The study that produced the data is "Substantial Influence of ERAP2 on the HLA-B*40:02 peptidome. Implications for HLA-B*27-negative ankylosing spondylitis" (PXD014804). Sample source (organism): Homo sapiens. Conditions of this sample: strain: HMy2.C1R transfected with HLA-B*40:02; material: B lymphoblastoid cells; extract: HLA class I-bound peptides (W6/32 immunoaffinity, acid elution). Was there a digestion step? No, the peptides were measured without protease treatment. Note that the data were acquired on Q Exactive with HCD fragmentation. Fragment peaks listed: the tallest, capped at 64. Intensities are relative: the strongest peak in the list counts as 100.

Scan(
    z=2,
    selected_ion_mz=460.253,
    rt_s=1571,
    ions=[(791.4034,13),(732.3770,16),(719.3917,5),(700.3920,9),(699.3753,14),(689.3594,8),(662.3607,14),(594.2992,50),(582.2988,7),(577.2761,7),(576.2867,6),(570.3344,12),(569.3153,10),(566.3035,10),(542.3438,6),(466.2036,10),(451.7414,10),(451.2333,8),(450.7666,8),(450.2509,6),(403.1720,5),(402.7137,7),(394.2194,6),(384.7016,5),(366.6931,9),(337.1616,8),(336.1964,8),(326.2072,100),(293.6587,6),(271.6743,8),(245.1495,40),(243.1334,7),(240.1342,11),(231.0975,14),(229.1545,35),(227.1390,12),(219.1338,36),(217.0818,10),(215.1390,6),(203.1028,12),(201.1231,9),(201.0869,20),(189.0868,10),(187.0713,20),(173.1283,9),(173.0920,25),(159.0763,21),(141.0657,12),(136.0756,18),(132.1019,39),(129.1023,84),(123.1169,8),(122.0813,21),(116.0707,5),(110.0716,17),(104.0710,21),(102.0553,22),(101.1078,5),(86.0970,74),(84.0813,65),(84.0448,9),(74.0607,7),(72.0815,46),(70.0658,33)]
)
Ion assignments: 132.1019: y1 +L, 229.1545: y2 +P, 326.2072: y3 +P, 662.3607: y7, 791.4034: y8 +E, 594.2992: b6, 240.1342: b2-H2O, 576.2867: b6-H2O, 577.2761: b6-NH3, 101.1078: a1, 566.3035: a6, 451.7414: precursor-NH3++, 337.1616: int. GAAH, 70.0658: imm(P), 84.0448: imm(E-H2O), 84.0813: imm(K-NH3), 86.0970: imm(L/I), 102.0553: imm(E), 110.0716: imm(H)
Putative peptide: KEGAAHPPL
Certainty: 0.99
Molecular formula: C41H66N12O12; Calculated mass: 918.4923 Da; Share of listed intensity explained: 45%; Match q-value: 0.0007; Observed mass: 918.491 Da; Residues the ladder does not order: G3-H6